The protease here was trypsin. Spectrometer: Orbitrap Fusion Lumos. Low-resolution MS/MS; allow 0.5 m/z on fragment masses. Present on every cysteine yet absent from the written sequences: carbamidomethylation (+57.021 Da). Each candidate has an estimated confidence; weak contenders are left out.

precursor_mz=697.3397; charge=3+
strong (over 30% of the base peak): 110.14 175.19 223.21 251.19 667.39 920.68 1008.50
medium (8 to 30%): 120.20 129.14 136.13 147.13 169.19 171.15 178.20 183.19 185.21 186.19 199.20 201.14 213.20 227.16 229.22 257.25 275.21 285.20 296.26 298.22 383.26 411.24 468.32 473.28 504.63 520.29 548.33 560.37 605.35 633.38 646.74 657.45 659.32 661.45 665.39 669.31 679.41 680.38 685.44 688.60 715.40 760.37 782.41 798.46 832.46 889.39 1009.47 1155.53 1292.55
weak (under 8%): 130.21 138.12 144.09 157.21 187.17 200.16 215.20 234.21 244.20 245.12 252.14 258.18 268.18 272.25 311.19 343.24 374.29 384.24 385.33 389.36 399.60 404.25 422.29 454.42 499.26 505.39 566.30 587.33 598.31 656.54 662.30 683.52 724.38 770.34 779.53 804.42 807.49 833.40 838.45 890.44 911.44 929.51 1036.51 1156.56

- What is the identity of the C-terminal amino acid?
  R (arginine).

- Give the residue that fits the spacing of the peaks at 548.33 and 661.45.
  The residue mass of leucine or isoleucine (L/I) is 113.08, which matches the gap of 113.12.

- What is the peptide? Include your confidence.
  HLPEAIHHFPEDYITDR, probability 0.99

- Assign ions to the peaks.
  175.19 is y1; 667.39 is y5; 782.41 is y6; 911.44 is y7; 1008.50 is y8; 504.63 is y8(2+); 1155.53 is y9; 1292.55 is y10; 646.74 is y10(2+); 715.40 is y11(2+); 807.49 is y13(2+); 920.68 is y15(2+); 251.19 is b2; 548.33 is b5; 661.45 is b6; 798.46 is b7; 468.32 is b8(2+); 157.21 is y1-18; 272.25 is y2-18; 374.29 is y3-17; 223.21 is a2; 520.29 is a5; 110.14 is immonium H; 120.20 is immonium F; 136.13 is immonium Y; 1009.47 is y8 isotope; 1156.56 is y9 isotope

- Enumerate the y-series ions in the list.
  y1, y5, y6, y7, y8, y9, y10, y11, y13 and y15.

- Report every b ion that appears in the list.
  b2, b5, b6, b7 and b8.

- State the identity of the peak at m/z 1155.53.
  The peak at m/z 1155.53 belongs to y9, i.e. the last 9 residues (FPEDYITDR), charge 1+.